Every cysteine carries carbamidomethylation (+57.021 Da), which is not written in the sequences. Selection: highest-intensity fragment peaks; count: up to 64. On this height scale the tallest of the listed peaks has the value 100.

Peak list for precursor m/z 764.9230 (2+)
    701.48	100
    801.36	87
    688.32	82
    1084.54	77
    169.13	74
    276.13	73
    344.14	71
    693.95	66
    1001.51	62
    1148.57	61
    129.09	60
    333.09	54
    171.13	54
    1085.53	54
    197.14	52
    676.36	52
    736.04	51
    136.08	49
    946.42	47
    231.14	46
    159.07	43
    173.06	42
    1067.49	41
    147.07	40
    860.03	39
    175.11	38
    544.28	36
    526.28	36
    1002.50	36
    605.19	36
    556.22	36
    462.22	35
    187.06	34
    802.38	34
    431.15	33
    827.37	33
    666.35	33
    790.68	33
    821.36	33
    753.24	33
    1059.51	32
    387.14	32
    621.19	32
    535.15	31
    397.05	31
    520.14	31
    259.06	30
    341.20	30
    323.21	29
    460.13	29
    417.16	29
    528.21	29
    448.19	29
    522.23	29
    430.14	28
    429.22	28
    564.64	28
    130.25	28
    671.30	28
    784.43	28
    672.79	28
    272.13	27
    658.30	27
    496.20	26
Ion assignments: 147.07 is y1 +K, 276.13 is y2 +E, 333.09 is y3 +G, 688.32 is y6 +NQI, 801.36 is y7 +L, 1001.51 is y9 +SL, 1148.57 is y10 +M(ox), 672.79 is y12(2+) +PV, 528.21 is b5, 129.09 is y1-H2O, 429.22 is y4-NH3, 671.30 is y6-NH3, 784.43 is y7-NH3, 802.38 is y7+i, 1002.50 is y9+i
Leading candidate: IAPVM(ox)SLLNQIGEK 0.99
Monoisotopic mass: 1527.8331 Da; Mass error: -1.1 ppm; Bonds covered: 8 of 13; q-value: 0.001; Protein: Aldo/keto reductase (Tery_0458, Q119A8); Position in protein: 242-255; Protein's organism: Trichodesmium erythraeum; Observed mass: 1527.831 Da

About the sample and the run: The sample analysed here came from Trichodesmium erythraeum IMS101. Experimental condition: strain: IMS101. Enzyme: trypsin. Acquisition instrument: Orbitrap Fusion. Fragment m/z values are accurate only to about 0.5.